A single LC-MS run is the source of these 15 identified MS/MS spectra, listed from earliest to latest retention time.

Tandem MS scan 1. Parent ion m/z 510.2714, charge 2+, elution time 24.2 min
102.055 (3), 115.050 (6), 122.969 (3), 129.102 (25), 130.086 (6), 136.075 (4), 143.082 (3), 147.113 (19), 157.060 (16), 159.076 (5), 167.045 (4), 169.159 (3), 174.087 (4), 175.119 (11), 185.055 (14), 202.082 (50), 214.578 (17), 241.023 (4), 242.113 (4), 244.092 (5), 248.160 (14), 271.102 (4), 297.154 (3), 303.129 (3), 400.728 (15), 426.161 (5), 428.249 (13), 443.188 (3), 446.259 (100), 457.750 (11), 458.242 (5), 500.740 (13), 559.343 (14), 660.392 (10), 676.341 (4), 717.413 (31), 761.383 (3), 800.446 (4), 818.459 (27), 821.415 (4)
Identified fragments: 147.113 y_1 | 248.160 y_2 | 446.259 y_4 | 559.343 y_5 | 660.392 y_6 | 717.413 y_7 | 818.459 y_8 | 202.082 b_2 | 303.129 b_3 | 129.102 y_1-H2O | 130.086 y_1-NH3 | 428.249 y_4-H2O | 800.446 y_8-H2O | 400.728 y_8-H2O++ | 457.750 y_9-H2O++ | 458.242 y_9-NH3++ | 185.055 b_2-NH3 | 443.188 b_5-H2O | 174.087 a_2 | 159.076 int(TG)
Sequence: SNTGTIPTTK (0.99)
Monoisotopic mass: 1018.5295 Da | Precursor mass error: -1.2 ppm

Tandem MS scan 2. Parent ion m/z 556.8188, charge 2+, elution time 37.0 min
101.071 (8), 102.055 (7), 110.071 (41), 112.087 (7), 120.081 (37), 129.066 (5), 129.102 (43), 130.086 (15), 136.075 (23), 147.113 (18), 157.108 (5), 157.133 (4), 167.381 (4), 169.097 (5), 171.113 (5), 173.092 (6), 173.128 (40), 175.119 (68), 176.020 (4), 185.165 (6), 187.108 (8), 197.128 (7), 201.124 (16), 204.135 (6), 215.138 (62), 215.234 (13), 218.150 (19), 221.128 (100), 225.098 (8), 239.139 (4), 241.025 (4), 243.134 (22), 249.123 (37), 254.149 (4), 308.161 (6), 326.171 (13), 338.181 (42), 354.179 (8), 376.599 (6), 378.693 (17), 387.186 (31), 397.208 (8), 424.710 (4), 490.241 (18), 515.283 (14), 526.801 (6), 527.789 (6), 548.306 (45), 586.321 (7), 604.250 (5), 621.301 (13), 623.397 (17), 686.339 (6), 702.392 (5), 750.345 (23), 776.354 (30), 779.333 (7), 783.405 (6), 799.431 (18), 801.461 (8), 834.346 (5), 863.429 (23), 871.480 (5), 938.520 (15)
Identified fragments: 175.119 y_1 | 623.397 y_5 | 490.241 b_4 | 702.392 b_6 | 801.461 b_7 | 938.520 b_8 | 157.108 y_1-H2O | 548.306 p-NH3++ | 110.071 immonium H | 112.087 immonium R-NH3 | 120.081 immonium F
Sequence: RFADVIVHR (0.90)
Monoisotopic mass: 1111.6251 Da | Precursor mass error: -1.8 ppm

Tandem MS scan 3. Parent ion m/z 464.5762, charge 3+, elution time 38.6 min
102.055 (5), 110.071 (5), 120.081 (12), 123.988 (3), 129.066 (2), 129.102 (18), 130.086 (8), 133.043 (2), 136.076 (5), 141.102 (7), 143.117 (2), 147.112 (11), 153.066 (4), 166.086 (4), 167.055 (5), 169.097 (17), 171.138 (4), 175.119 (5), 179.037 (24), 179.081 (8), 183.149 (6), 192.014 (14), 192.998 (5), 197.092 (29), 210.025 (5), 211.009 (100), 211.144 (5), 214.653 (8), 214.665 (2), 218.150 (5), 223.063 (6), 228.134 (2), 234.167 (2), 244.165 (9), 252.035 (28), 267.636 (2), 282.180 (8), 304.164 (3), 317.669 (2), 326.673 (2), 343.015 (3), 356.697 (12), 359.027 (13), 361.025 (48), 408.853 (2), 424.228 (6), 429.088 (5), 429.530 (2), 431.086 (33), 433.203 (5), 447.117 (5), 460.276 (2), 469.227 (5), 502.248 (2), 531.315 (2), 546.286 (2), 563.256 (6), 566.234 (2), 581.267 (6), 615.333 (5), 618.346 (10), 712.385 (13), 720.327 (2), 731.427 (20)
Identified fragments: 147.112 y_1 | 244.165 y_2 | 502.248 y_4 | 615.333 y_5 | 712.385 y_6 | 356.697 y_6++ | 581.267 b_6 | 129.102 y_1-H2O | 130.086 y_1-NH3 | 563.256 b_6-H2O | 143.117 a_2 | 102.055 immonium E | 110.071 immonium H
Sequence: LGHGDTVPLEEPK (0.90)
Monoisotopic mass: 1390.7092 Da | Precursor mass error: -1.8 ppm

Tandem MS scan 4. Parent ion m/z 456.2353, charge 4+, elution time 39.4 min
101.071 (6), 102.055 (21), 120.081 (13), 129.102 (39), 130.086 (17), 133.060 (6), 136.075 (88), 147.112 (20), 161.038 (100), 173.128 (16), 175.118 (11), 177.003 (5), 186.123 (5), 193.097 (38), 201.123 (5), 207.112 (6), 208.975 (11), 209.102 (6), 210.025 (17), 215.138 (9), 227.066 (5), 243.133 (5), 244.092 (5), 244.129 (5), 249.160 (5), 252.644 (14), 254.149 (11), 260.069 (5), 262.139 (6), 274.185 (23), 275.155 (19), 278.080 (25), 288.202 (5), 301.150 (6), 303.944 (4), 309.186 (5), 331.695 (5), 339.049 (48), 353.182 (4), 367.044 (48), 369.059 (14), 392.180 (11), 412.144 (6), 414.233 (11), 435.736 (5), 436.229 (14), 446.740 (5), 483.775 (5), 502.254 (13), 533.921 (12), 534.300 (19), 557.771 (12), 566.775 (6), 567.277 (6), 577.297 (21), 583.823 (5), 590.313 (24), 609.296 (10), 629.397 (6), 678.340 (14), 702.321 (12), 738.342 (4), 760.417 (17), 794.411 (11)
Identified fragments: 147.112 y_1 | 262.139 y_2 | 590.313 y_5 | 760.417 y_7 | 502.254 y_9++ | 566.775 y_10++ | 186.123 b_2 | 301.150 b_3 | 414.233 b_4 | 577.297 b_5 | 129.102 y_1-H2O | 130.086 y_1-NH3 | 244.129 y_2-H2O | 435.736 y_8-H2O++ | 436.229 y_8-NH3++ | 557.771 y_10-H2O++ | 392.180 int(DLY) | 101.071 immonium Q | 102.055 immonium E | 136.075 immonium Y | 567.277 y_10++ iso1
Sequence: GKDLYLEDQGLAEKDK (0.99)
Monoisotopic mass: 1820.9156 Da | Precursor mass error: -1.9 ppm

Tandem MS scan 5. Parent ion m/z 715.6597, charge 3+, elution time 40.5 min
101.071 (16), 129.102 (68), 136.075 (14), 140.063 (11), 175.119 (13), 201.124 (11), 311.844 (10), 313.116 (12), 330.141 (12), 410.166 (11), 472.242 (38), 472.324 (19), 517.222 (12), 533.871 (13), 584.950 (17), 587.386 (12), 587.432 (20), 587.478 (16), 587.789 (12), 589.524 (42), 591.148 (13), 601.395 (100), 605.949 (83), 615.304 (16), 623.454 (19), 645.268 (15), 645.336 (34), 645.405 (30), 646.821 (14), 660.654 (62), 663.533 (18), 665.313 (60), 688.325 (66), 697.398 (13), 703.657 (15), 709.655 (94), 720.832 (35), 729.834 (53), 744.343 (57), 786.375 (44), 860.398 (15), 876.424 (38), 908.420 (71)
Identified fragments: 175.119 y_1 | 615.304 y_5 | 744.343 y_6 | 472.242 y_8++ | 665.313 y_12++ | 729.834 y_13++ | 786.375 y_14++ | 908.420 y_16++ | 330.141 b_4 | 720.832 y_13-H2O++ | 876.424 y_16-CH4SO++ | 313.116 b_4-NH3 | 410.166 b_5-NH3 | 101.071 a_1 | 709.655 p-H2O+++
Sequence: QGGSPM[+15.9949]IEGVDDAKEMAHTR (0.90)
Monoisotopic mass: 2143.9627 Da | Precursor mass error: -2.5 ppm

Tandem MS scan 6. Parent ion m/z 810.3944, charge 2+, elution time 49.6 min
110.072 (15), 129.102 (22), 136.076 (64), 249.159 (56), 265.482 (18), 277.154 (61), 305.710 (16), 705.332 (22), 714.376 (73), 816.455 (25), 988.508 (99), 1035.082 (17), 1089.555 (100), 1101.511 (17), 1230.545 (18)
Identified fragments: 714.376 y_6 | 1101.511 y_10 | 1230.545 y_11 | 277.154 b_2 | 129.102 y_1-H2O | 249.159 a_2 | 136.076 immonium Y
Sequence: YLLENSADPNIQDK (0.90)
Monoisotopic mass: 1618.7839 Da | Precursor mass error: -5.9 ppm

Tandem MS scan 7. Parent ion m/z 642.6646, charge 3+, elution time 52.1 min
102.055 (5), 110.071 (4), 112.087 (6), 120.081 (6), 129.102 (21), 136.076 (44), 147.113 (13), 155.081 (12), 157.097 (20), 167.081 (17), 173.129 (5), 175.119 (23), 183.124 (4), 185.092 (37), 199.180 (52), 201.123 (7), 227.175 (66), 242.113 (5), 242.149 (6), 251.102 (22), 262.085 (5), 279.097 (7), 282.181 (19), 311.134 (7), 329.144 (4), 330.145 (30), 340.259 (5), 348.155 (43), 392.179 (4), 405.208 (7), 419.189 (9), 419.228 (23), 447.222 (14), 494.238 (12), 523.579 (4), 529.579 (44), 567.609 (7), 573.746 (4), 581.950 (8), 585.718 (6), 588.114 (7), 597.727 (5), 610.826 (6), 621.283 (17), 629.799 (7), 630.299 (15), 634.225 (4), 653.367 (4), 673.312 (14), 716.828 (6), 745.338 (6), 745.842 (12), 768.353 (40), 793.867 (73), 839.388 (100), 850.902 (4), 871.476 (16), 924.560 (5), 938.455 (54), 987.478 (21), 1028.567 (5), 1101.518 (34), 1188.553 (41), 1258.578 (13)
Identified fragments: 175.119 y_1 | 987.478 y_8 | 494.238 y_8++ | 1258.578 y_11 | 629.799 y_11++ | 673.312 y_12++ | 716.828 y_13++ | 745.338 y_14++ | 793.867 y_15++ | 529.579 y_15+++ | 227.175 b_2 | 340.259 b_3 | 621.283 y_11-NH3++ | 199.180 a_2 | 242.113 int(PGS) | 329.144 int(PGSS) | 102.055 immonium E | 112.087 immonium R-NH3
Sequence: LLLPGSSPSSPEDEVKDR (0.90)
Monoisotopic mass: 1924.9742 Da | Precursor mass error: -1.1 ppm

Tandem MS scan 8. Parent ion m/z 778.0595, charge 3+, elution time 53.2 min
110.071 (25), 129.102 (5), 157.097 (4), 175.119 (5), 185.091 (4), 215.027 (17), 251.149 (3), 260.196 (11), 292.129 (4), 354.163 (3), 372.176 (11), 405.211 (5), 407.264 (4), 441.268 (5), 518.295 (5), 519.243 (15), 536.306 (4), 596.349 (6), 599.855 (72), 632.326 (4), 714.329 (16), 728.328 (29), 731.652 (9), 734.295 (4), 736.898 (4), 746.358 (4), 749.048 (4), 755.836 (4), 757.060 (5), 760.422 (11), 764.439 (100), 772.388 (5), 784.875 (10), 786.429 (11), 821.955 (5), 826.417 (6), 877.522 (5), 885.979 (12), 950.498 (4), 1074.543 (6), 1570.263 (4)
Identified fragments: 175.119 y_1 | 596.349 y_6 | 764.439 y_8 | 877.522 y_9 | 736.898 y_15++ | 786.429 y_16++ | 821.955 y_17++ | 885.979 y_18++ | 950.498 y_19++ | 1074.543 y_21++ | 749.048 y_22+++ | 185.091 b_2 | 728.328 b_14++ | 784.875 b_15++ | 157.097 a_2 | 772.388 p-NH3+++ | 251.149 int(HL) | 110.071 immonium H
Sequence: SPTM[+15.9949]EQAVQTASAHLPAPAPVGR (0.90)
Monoisotopic mass: 2331.1641 Da | Precursor mass error: -3.2 ppm

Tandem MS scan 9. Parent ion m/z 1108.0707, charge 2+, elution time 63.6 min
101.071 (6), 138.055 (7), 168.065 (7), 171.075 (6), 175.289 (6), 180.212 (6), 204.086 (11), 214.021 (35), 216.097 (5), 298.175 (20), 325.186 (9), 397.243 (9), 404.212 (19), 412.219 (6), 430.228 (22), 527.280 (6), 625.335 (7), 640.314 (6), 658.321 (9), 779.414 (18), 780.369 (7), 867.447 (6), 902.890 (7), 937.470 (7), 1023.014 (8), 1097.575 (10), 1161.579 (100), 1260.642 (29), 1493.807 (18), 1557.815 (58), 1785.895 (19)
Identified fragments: 1161.579 y_11 | 1260.642 y_12 | 1557.815 y_15 | 779.414 y_15++ | 1785.895 y_17 | 430.228 b_4 | 527.280 b_5 | 658.321 b_6 | 1097.575 y_11-CH4SO | 1493.807 y_15-CH4SO | 325.186 b_3-H2O | 412.219 b_4-H2O | 640.314 b_6-H2O | 937.470 b_9-H2O | 216.097 int(QS) | 298.175 int(PTV) | 397.243 int(PTVV) | 625.335 int(PMPTVV) | 101.071 immonium Q
Sequence: LTQSPMPTVVPETTVAM[+15.9949]ATPK (0.90)
Monoisotopic mass: 2214.1276 Da | Precursor mass error: -0.3 ppm

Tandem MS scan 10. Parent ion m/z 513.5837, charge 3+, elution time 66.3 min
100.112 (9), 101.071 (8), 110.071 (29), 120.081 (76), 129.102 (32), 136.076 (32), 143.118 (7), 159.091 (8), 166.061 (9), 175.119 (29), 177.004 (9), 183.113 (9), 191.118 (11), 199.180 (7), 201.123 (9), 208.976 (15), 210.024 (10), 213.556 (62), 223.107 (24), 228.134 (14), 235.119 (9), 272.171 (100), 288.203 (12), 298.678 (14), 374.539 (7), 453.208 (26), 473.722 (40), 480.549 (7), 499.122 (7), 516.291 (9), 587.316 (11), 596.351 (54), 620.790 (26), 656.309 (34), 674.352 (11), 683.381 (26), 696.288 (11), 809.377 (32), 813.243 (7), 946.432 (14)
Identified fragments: 175.119 y_1 | 453.208 y_3 | 696.288 y_5 | 809.377 y_6 | 946.432 y_7 | 473.722 y_7++ | 620.790 y_9++ | 656.309 y_10++ | 228.134 b_3 | 101.071 a_2 | 110.071 immonium H | 120.081 immonium F | 136.076 immonium Y
Sequence: AGVAFFHLQDYDR (0.99)
Monoisotopic mass: 1537.7314 Da | Precursor mass error: -1.4 ppm

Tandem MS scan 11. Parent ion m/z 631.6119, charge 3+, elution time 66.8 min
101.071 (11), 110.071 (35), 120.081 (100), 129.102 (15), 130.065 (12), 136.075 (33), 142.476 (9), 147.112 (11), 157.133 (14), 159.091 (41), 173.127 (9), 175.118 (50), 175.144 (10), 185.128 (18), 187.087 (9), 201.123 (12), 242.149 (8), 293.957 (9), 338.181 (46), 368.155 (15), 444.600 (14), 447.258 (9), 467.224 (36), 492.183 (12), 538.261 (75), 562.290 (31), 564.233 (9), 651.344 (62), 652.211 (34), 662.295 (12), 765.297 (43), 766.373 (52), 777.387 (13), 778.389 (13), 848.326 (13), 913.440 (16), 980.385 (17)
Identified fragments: 175.118 y_1 | 338.181 y_2 | 467.224 y_3 | 538.261 y_4 | 651.344 y_5 | 766.373 y_6 | 913.440 y_7 | 492.183 b_4 | 652.211 b_5 | 765.297 b_6 | 980.385 b_8 | 564.233 b_9++ | 848.326 b_7-H2O | 157.133 int(LA-CO) | 185.128 int(LA) | 101.071 immonium Q | 110.071 immonium H | 120.081 immonium F | 136.075 immonium Y
Sequence: [-17.0265]-QNEHC[+57.0215]LTNFDLAEYR (0.99)
Monoisotopic mass: 1891.8159 Da | Precursor mass error: -1.1 ppm

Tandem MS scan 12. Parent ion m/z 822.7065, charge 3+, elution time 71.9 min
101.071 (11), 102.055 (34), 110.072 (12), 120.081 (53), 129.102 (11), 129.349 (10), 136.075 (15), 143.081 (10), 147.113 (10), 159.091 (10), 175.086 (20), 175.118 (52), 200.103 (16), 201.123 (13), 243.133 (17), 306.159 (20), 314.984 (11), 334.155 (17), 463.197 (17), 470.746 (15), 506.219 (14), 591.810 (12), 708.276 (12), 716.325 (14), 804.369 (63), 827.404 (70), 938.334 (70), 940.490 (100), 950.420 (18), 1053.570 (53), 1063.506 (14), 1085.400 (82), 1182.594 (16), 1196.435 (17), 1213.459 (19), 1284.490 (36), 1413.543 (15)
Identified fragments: 175.118 y_1 | 506.219 y_4 | 708.276 y_6 | 938.334 y_8 | 1085.400 y_9 | 1213.459 y_10 | 1284.490 y_11 | 1413.543 y_12 | 827.404 b_8 | 940.490 b_9 | 470.746 b_9++ | 1053.570 b_10 | 591.810 b_11++ | 1196.435 y_10-NH3 | 200.103 int(AQ) | 243.133 int(IE) | 101.071 immonium Q | 102.055 immonium E | 120.081 immonium F | 159.091 immonium W
Sequence: KGWSGPDVIIEAQFDDSDSEDR (0.90)
Monoisotopic mass: 2465.0983 Da | Precursor mass error: -0.2 ppm

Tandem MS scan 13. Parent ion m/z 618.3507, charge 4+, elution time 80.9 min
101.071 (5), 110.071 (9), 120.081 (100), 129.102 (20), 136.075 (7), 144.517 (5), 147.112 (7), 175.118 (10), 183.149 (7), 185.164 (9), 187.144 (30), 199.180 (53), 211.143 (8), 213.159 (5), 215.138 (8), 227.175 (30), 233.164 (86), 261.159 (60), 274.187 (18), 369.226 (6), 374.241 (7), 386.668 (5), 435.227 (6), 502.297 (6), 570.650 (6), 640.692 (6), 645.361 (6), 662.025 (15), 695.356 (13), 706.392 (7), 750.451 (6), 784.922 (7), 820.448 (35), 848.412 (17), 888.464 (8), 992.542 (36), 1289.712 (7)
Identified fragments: 147.112 y_1 | 750.451 y_6 | 992.542 y_8 | 1289.712 y_11 | 645.361 y_11++ | 662.025 y_17+++ | 261.159 b_2 | 374.241 b_3 | 129.102 y_1-H2O | 233.164 a_2 | 183.149 int(IP-CO) | 199.180 int(LI-CO) | 211.143 int(IP) | 227.175 int(LI) | 101.071 immonium Q | 110.071 immonium H | 120.081 immonium F
Sequence: FLIIPLHSLM[+15.9949]PTVNQTQVFKK (0.90)
Monoisotopic mass: 2469.3818 Da | Precursor mass error: -3.3 ppm

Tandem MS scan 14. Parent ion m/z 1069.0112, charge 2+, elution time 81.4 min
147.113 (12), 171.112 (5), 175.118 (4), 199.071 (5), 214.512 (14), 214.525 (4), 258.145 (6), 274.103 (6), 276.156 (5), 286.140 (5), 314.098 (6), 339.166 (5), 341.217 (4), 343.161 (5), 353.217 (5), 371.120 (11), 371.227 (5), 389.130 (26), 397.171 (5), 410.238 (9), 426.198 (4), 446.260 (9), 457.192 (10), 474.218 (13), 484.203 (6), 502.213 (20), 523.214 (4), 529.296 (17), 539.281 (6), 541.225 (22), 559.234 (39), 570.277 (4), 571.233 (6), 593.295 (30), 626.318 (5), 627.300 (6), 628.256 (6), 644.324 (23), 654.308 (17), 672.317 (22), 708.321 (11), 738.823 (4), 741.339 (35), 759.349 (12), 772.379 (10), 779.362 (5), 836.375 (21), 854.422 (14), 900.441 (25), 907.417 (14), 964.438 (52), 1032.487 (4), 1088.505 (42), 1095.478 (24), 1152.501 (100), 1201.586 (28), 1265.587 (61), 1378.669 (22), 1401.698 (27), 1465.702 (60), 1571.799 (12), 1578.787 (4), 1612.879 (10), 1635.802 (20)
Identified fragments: 147.113 y_1 | 276.156 y_2 | 446.260 y_4 | 593.295 y_5 | 708.321 y_6 | 779.362 y_7 | 836.375 y_8 | 907.417 y_9 | 964.438 y_10 | 1095.478 y_11 | 1152.501 y_12 | 1265.587 y_13 | 1378.669 y_14 | 1465.702 y_15 | 1578.787 y_16 | 1635.802 y_17 | 389.130 b_4 | 502.213 b_5 | 559.234 b_6 | 672.317 b_7 | 759.349 b_8 | 258.145 y_2-H2O | 371.227 y_3-H2O | 529.296 y_5-CH4SO | 772.379 y_8-CH4SO | 900.441 y_10-CH4SO | 1088.505 y_12-CH4SO | 1201.586 y_13-CH4SO | 1401.698 y_15-CH4SO | 1571.799 y_17-CH4SO | 314.098 b_3-H2O | 371.120 b_4-H2O | 484.203 b_5-H2O | 541.225 b_6-H2O | 654.308 b_7-H2O | 741.339 b_8-H2O | 854.422 b_9-H2O | 474.218 a_5 | 644.324 a_7 | 171.112 int(GL) | 274.103 int(SEG) | 341.217 int(GLGI)
Sequence: DSEGLGISIIGMGAGADM[+15.9949]GLEK (0.99)
Monoisotopic mass: 2136.0079 Da | Precursor mass error: -0.0 ppm

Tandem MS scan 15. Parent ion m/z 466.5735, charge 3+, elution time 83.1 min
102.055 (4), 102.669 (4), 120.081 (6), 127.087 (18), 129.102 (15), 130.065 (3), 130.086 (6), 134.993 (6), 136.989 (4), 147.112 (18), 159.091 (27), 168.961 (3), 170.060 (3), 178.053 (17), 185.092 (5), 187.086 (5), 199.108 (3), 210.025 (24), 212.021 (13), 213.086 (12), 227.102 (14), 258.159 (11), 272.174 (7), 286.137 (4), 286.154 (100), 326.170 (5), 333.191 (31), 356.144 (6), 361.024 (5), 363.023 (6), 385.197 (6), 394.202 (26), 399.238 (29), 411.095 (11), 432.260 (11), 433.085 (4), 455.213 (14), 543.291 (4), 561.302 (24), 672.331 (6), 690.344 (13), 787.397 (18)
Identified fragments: 147.112 y_1 | 333.191 y_2 | 432.260 y_3 | 561.302 y_4 | 690.344 y_5 | 787.397 y_6 | 394.202 y_6++ | 286.154 b_2 | 399.238 b_3 | 129.102 y_1-H2O | 130.086 y_1-NH3 | 543.291 y_4-H2O | 672.331 y_5-H2O | 385.197 y_6-H2O++ | 258.159 a_2 | 185.092 int(PD-CO) | 199.108 int(PE-CO) | 213.086 int(PD) | 227.102 int(PE) | 326.170 int(IPD) | 356.144 int(PEE) | 455.213 int(PEEV) | 102.055 immonium E | 159.091 immonium W
Sequence: VWIPDPEEVWK (0.99)
Monoisotopic mass: 1396.7027 Da | Precursor mass error: -2.9 ppm

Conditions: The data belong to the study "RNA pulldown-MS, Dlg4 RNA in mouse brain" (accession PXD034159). The sample was taken from Mus musculus. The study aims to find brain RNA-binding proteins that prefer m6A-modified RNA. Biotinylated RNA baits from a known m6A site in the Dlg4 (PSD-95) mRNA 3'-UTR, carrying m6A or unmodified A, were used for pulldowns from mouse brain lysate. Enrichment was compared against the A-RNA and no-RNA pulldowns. The sample: material: brain lysate; extract: RNA pulldown eluate (biotin elution). Protein digestion was performed with trypsin. The instrument used was Q Exactive HF.